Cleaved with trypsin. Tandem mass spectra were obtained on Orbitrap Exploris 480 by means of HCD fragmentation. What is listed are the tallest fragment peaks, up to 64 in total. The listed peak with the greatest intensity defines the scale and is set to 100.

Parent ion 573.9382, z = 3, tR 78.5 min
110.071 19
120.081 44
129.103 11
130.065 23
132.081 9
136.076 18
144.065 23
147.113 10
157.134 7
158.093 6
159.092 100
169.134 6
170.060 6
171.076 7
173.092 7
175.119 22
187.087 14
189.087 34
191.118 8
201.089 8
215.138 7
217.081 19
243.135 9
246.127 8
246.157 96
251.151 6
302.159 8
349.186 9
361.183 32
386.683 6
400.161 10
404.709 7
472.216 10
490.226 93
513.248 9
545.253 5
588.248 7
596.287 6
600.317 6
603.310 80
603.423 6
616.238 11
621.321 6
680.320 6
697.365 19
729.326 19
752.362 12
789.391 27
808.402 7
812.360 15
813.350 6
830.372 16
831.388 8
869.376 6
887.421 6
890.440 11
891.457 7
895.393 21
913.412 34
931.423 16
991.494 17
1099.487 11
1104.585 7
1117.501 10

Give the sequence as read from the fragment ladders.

The precursor at m/z 573.9382, charge 3+, has a neutral mass of 1718.793 Da.

y series | from C-terminus | start H2O + H+ (19.018):
y1 175.119: +156.101 = R
y2 246.157: +71.038 = A
y3 361.183: +115.026 = D
y4 490.226: +129.043 = E
y5 603.310: +113.084 = L/I
y6 789.391: +186.081 = W
y7 890.440: +101.049 = T
y8 991.494: +101.054 = T
y9 1104.585: +113.091 = L/I
From the final y ion to the full peptide (MH+): 615.22 = a gap, not read here

We read the b series from the N-terminus, starting from a proton (1.007):
b2 217.081: +216.074 = a gap that could be D + T, or E + S
b? 616.238: +399.157 = a gap, not read here
b? 729.326: +113.088 = L/I
b? 830.372: +101.046 = T
b? 931.423: +101.051 = T
b? 1117.501: +186.078 = W

Combined: (216.074 Da)(399.157 Da)LTTWLEDAR. These steps give only the mass of each gap. L stands for leucine or isoleucine, which have the same mass.

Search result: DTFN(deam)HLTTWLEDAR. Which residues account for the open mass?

The gap of 216.074 is DT, calculated 216.075.
The gap of 399.157 is FN(deam)H, calculated 399.154.
Calculated mass 1718.790 Da; observed 1718.793 Da.

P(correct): 98%
Ions assigned: immonium H (110.071), immonium F (120.081), y1-NH3 (158.093), immonium W (159.092), y1 (175.119), a2 (189.087), internal-LT (215.138), b2 (217.081), internal-LE (243.135), y2 (246.157), internal-HL (251.151), y5++ (302.159), y3 (361.183), y6-NH3++ (386.683), internal-FN(deam)H (400.161), y4-H2O (472.216), y4 (490.226), internal-FN(deam)HL (513.248), y5 (603.310), b5 (616.238), y10++ (621.321), b11++ (680.320), b6 (729.326), y12++ (752.362), y6 (789.391), b7-H2O (812.360), b7-NH3 (813.350), b7 (830.372), y7 (890.440), b8-H2O (913.412), b8 (931.423), y8 (991.494), b9-H2O (1099.487), y9 (1104.585), b9 (1117.501)